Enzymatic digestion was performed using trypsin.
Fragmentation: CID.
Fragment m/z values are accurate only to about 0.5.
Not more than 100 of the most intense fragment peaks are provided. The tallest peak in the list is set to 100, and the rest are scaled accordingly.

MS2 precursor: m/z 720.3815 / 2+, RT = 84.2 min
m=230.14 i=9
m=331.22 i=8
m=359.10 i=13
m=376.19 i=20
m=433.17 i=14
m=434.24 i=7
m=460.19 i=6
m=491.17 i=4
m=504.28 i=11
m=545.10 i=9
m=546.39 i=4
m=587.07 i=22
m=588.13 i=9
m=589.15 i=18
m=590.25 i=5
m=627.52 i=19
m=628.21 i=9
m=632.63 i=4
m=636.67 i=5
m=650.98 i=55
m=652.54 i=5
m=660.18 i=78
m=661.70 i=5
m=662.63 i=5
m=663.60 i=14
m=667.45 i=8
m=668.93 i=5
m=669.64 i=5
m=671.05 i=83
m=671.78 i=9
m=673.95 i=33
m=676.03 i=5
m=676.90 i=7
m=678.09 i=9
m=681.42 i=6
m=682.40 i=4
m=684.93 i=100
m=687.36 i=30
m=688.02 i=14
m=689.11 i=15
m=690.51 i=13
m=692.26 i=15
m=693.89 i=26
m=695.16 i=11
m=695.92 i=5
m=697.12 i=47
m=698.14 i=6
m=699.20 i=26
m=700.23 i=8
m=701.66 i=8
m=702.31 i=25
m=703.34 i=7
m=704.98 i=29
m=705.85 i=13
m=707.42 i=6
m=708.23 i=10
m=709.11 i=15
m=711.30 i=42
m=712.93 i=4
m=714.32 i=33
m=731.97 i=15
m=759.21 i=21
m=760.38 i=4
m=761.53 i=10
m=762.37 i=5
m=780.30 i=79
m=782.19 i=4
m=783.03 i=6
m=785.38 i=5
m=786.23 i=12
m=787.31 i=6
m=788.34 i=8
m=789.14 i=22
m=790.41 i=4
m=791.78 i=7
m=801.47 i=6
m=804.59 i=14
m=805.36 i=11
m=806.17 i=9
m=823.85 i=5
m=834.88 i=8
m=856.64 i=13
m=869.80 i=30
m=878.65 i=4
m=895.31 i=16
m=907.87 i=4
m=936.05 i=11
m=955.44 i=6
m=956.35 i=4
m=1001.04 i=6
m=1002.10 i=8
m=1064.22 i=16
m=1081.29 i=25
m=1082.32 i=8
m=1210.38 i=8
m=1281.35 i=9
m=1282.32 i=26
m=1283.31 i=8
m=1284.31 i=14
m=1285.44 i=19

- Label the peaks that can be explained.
  331.22 a1, 359.10 b1, 376.19 y1, 504.28 y2, 545.10 b2, 650.98 y3, 660.18 b3, 711.30 precursor-H2O 2+, 780.30 y4, 789.14 b4, 895.31 y5, 936.05 b5, 1064.22 b6, 1081.29 y6, 1082.32 y6 13C

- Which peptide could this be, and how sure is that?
  [TMT6plex]-EWDEFQK[TMT6plex]
Reliability: 98%
Alternatives: -

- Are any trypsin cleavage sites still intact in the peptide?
  None.

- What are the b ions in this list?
  b1, b2, b3, b4, b5 and b6.

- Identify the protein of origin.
  Zinc finger protein 830 (Znf830, Q8R1N0), residues 264 to 270 (shared; other genes: 1).